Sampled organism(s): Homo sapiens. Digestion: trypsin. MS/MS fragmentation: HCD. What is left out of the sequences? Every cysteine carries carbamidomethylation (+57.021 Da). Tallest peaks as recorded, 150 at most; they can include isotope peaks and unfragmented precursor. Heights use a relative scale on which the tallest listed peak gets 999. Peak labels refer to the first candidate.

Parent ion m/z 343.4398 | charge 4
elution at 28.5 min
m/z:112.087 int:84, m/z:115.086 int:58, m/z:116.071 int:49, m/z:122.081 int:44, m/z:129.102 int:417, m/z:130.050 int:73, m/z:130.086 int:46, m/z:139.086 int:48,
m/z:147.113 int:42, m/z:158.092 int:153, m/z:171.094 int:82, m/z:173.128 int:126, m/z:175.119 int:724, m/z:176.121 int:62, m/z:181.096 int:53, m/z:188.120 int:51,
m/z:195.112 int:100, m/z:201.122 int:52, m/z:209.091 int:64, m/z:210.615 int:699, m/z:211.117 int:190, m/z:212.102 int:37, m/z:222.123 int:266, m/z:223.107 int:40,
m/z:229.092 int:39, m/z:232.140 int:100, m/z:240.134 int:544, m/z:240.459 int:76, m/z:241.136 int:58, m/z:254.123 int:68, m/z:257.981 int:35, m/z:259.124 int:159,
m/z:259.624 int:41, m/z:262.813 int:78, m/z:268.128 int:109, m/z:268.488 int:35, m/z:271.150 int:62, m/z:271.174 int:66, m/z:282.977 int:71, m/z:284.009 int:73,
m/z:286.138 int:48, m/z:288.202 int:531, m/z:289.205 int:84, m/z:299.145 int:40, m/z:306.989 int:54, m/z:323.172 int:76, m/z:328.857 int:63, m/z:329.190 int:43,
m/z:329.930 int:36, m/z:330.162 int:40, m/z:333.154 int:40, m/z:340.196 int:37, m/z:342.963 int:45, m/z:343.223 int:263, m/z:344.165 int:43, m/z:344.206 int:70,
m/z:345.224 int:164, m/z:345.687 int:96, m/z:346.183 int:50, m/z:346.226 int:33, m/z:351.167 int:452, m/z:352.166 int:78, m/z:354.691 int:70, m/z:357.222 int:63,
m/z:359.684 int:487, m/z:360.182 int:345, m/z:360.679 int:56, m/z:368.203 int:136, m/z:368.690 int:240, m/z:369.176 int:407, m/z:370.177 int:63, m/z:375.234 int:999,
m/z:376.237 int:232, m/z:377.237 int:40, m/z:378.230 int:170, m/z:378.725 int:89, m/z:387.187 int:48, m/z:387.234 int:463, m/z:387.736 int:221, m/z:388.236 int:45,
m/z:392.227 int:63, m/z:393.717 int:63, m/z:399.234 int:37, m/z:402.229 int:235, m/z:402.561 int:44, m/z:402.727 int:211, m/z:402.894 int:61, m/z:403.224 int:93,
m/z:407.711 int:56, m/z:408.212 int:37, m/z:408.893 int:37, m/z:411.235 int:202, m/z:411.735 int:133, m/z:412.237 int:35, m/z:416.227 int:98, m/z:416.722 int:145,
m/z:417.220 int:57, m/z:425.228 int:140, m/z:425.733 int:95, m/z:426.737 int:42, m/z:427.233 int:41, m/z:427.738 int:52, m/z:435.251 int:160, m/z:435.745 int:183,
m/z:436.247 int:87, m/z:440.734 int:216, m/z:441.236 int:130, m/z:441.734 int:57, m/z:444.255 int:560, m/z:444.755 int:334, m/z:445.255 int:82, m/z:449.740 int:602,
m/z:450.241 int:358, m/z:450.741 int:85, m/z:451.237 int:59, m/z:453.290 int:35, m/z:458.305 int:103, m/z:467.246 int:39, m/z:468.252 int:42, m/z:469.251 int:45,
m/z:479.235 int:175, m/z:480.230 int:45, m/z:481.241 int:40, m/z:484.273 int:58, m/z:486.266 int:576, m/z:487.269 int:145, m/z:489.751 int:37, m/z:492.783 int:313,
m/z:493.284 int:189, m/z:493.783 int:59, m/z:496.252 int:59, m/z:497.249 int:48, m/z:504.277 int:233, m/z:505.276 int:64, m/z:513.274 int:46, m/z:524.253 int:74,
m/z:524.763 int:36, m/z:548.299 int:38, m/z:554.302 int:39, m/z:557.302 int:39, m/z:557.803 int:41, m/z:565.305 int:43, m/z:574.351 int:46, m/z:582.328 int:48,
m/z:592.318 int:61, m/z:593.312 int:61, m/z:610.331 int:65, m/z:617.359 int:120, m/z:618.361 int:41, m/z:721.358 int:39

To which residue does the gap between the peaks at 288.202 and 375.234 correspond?
Observed difference: 87.032. Matching residue: serine (S). Residue mass: 87.032.

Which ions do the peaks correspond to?
y(1)	175.119
y(2)	288.202
y(3)	375.234
y(3)++	188.120
y(4)	504.277
y(5)	617.359
y(6)++	387.234
y(7)++	444.255
y(8)++	492.783
y(8)+++	328.857
y(9)++	557.302
b(3)	387.187
y(1)-NH3	158.092
y(2)-NH3	271.174
y(3)-H2O	357.222
y(4)-H2O	486.266
y(6)-H2O++	378.230
y(7)-H2O++	435.251
y(7)-NH3++	435.745
y(8)-NH3++	484.273
y(9)-H2O++	548.299
b(2)-H2O	240.134
b(3)-H2O	369.176
b(6)-H2O++	368.690
b(7)-H2O++	425.228
b(8)-H2O++	489.751
int SL-CO	173.128
int SL	201.122
int PN	212.102
int NR	271.150
int PNR	368.203
int RLE	399.234
int EPNR	497.249
int NRLE	513.274
int PNRLE	610.331
imm R-NH3	112.087
y(1) isotope	176.121
b(2)-H2O isotope	241.136
y(2) isotope	289.205
y(8)+++ isotope	329.190
b(3)-H2O isotope	370.177
y(3) isotope	376.237
y(3) 2nd isotope	377.237
y(6)++ isotope	387.736
y(6)++ 2nd isotope	388.236
b(7)-H2O++ isotope	425.733
y(7)-NH3++ isotope	436.247
y(7)++ isotope	444.755
y(7)++ 2nd isotope	445.255
y(4)-H2O isotope	487.269
y(8)++ isotope	493.284
y(8)++ 2nd isotope	493.783
y(4) isotope	505.276
y(9)++ isotope	557.803
y(5) isotope	618.361

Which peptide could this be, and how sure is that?
EKEPNRLESLR 99%